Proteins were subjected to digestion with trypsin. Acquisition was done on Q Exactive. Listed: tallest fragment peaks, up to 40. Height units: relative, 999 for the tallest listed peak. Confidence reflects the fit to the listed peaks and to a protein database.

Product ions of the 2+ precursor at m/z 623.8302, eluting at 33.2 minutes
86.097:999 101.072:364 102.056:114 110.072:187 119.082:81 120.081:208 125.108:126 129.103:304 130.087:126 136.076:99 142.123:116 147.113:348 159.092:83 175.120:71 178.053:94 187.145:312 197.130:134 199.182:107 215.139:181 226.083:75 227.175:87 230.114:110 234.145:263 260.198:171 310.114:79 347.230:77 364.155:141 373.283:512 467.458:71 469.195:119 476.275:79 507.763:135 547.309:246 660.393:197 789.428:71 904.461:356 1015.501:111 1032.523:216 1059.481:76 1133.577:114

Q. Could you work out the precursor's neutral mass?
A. Using (m/z − 1.00728) × 2, the mass is 1245.646 Da.

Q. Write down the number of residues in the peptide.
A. The peptide is 11 residues long.

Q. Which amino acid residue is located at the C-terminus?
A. Lysine, K.

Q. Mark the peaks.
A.
* 147.113 = y1
* 234.145 = y2
* 347.230 = y3
* 476.275 = y4
* 547.309 = y5
* 660.393 = y6
* 904.461 = y8
* 1032.523 = y9
* 1133.577 = y10
* 215.139 = b2
* 129.103 = y1-H2O
* 130.087 = y1-NH3
* 1015.501 = y9-NH3
* 507.763 = y9-H2O(2+)
* 197.130 = b2-H2O
* 187.145 = a2
* 230.114 = internal TQ
* 86.097 = imm. L/I
* 101.072 = imm. Q
* 102.056 = imm. E

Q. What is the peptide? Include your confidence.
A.
* LTQDEIAEISK (very strong)

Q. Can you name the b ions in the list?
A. b2.

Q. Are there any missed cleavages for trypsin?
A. No, none.

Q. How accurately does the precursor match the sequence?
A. Referenced to the computed m/z of 623.8299, the error is +0.5 ppm.

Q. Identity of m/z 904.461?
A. The peak at m/z 904.461 is assigned to y8, which represents the last 8 residues (DEIAEISK), charge 1+.